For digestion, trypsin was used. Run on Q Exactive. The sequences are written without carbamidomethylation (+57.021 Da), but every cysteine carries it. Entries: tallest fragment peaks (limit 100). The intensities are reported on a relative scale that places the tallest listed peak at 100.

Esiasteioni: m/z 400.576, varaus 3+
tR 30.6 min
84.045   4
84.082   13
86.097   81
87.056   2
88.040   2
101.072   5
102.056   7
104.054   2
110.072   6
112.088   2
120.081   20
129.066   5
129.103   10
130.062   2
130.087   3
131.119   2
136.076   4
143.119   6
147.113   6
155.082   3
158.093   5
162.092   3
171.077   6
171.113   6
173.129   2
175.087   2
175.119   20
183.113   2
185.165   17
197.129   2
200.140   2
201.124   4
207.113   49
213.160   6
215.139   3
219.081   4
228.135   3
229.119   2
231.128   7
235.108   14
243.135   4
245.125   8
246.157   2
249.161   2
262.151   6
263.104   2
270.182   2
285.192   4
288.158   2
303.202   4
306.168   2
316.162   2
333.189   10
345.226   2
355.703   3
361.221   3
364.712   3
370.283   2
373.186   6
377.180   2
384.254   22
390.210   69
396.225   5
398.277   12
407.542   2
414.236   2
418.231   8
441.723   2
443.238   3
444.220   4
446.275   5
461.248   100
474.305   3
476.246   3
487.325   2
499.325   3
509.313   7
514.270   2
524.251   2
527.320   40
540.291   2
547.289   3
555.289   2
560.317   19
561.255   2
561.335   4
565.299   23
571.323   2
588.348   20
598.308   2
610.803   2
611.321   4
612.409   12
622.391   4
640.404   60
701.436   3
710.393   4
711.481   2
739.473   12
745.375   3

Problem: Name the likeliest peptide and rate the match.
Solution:
1. KGVIEIVAGASR - confident

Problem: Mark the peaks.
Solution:
461.248: y5
86.097: Imm-L/I
390.210: y4
640.404: b6
527.320: b5
175.119: y1
560.317: y6
185.165: internal VI-CO
84.082: Imm-K-NH3
612.409: a6
398.277: b4
739.473: b7
333.189: y3
245.125: y2-NH3
231.128: y5++
102.056: Imm-E
509.313: b5-H2O
213.160: internal VI
143.119: internal VA-CO
262.151: y2
373.186: y4-NH3
171.113: internal VA
158.093: y1-NH3
129.066: internal AG
101.072: internal AG-CO
285.192: b3
444.220: y5-NH3
243.135: internal IE
622.391: b6-H2O
84.045: Imm-E-H2O
215.139: internal IE-CO
228.135: internal VAG
499.325: a5
443.238: y5-H2O
370.283: a4
316.162: y3-NH3
112.088: Imm-R-NH3
270.182: internal GVI
711.481: a7

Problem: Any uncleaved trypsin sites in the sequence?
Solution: 1 in total, after K1.

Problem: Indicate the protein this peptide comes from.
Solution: LexA repressor (lexA, Q7MZB8), residues 53 to 64.

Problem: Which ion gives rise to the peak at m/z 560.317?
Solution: m/z 560.317, ion y6, the last 6 residues (VAGASR), charge 1+.

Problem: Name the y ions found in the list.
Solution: y1, y2, y3, y4, y5 and y6.